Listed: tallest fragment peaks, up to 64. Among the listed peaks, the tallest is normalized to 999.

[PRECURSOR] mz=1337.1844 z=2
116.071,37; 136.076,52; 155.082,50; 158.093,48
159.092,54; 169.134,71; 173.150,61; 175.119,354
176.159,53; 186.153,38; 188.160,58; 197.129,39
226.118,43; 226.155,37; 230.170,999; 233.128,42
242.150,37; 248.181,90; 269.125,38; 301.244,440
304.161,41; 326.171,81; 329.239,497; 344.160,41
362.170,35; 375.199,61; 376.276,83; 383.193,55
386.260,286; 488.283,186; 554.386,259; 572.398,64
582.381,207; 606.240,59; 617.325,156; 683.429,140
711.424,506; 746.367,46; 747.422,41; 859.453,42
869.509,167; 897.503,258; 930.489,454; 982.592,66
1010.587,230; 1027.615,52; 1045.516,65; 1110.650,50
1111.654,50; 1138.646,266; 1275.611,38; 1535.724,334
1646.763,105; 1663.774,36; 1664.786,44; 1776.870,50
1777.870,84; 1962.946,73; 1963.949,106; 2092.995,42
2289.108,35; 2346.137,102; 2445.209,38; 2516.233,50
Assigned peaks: 175.119 = y1 +R; 304.161 = y2 +E; 375.199 = y3 +A; 488.283 = y4 +L; 617.325 = y5 +E; 746.367 = y6 +E; 859.453 = y7 +L; 930.489 = y8 +A; 1045.516 = y9 +D; 1275.611 = y11 +TE; 1535.724 = y13 +PY; 1663.774 = y14 +Q; 1776.870 = y15 +L; 1962.946 = y16 +W; 329.239 = b1 +(tmt)-V; 386.260 = b2 +G; 582.381 = b4 +PV; 711.424 = b5 +E; 897.503 = b6 +W; 1010.587 = b7 +L; 1138.646 = b8 +Q; 158.093 = y1-NH3; 1646.763 = y14-NH3; 301.244 = a1; 554.386 = a4; 683.429 = a5; 869.509 = a6; 982.592 = a7; 1110.650 = a8; 155.082 = int GP; 169.134 = int PV-CO; 197.129 = int PV; 226.118 = int QP; 242.150 = int LQ; 326.171 = int PVE; 344.160 = int PYT-H2O; 362.170 = int PYT; 383.193 = int GPVE; 606.240 = int PYTED; 136.076 = imm Y; 159.092 = imm W; 230.170 = whole tag; 1111.654 = a8 13C; 1664.786 = y14 13C; 1777.870 = y15 13C; 1963.949 = y16 13C
Leading candidate: (tmt)-VGPVEWLQPYTEDALEELAER, probability 0.99
Mods: a TMT 6/10/11-plex tag on the N-terminus | Elemental formula: C118[13C]4H186N27[15N]O39 | Explained intensity: 88% | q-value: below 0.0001 | Protein match: Ferrochelatase (hemH, Q31S00) | Location: 239-259 | Neutral mass: 2672.354 Da

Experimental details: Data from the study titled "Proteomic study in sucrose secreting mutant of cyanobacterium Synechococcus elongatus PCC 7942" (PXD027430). Sampled organism(s): Synechococcus elongatus PCC 7942 = FACHB-805. Proteomic analysis of a Synechococcus elongatus PCC 7942 strain engineered for inducible sucrose secretion, to see how sucrose export changes the proteome. Samples were TMT-labelled and pooled, so the single run holds several conditions mixed together. Protease: trypsin. The instrument in this experiment was Q Exactive HF.